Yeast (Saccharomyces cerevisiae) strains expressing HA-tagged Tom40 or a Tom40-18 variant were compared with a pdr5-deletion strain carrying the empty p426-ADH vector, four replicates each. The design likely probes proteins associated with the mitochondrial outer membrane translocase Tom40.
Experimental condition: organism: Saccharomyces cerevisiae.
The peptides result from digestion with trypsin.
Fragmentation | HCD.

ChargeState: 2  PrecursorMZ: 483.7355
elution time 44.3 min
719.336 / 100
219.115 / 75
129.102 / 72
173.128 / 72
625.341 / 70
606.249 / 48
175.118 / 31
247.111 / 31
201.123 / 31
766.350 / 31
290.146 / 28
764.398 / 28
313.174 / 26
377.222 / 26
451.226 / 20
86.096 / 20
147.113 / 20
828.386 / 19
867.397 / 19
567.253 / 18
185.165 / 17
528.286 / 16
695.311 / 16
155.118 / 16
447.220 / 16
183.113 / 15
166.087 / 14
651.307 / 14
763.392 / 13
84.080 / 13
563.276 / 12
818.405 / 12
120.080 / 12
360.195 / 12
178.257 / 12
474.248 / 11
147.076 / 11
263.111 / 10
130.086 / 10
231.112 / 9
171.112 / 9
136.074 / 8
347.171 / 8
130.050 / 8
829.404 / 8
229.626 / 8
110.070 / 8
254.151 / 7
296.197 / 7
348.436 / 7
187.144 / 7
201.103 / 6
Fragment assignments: y1 (175.118) | y2 (290.146) | y4 (567.253) | y5 (695.311) | y6 (766.350) | y7 (867.397) | b2 (201.123) | b2-H2O (183.113) | b3-H2O (254.151) | a2 (173.128) | immonium Y (136.074)
Suggested sequence: VTAQNYDR (very high, 99%)
Modified residues: none; Formula: C40H63N13O15; Theoretical neutral mass: 965.4567 Da; Share of listed intensity explained: 24%; Precursor neutral mass: 965.456 Da; Stretches of unproven order: N5-Y6
Likely also present: M[Oxidation]VLSNDDR [z=2] - b2 (247.111) | b3 (360.195) | y5 (606.249) | y6 (719.336) | y7 (818.405)